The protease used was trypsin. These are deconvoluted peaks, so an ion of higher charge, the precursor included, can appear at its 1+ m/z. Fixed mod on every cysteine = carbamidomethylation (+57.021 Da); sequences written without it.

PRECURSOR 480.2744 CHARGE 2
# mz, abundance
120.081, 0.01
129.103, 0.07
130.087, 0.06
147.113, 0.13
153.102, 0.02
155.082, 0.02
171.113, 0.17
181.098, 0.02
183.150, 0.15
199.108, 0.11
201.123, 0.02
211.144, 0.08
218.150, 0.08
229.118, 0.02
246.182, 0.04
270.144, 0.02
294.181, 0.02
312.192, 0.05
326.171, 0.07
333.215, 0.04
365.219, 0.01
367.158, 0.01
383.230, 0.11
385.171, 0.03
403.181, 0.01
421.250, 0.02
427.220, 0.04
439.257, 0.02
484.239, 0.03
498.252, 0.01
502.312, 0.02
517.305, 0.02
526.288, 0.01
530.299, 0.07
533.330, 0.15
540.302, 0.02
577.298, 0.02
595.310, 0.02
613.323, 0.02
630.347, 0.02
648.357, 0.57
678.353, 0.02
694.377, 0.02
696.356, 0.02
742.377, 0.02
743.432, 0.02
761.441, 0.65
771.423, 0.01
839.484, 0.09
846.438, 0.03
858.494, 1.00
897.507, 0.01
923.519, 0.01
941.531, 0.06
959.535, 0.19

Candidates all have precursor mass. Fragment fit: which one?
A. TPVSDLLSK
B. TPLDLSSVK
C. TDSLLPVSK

It is B, TPLDLSSVK. Matches (b and y ions) = 5 for A, 11 for B and 3 for C.

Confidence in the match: very strong, 99%
Labelled peaks: 147.113 = y1 | 246.182 = y2 | 333.215 = y3 | 533.330 = y5 | 648.357 = y6 | 761.441 = y7 | 858.494 = y8 | 199.108 = b2 | 312.192 = b3 | 427.220 = b4 | 540.302 = b5 | 129.103 = y1-H2O | 130.087 = y1-NH3 | 630.347 = y6-H2O | 743.432 = y7-H2O | 181.098 = b2-H2O | 294.181 = b3-H2O | 696.356 = b7-H2O | 171.113 = a2 | 183.150 = internal-PL-CO | 201.123 = internal-LS | 211.144 = internal-PL | 229.118 = internal-LD | 326.171 = internal-PLD | 403.181 = internal-DLSS | 439.257 = internal-PLDL | 526.288 = internal-PLDLS | 613.323 = internal-PLDLSS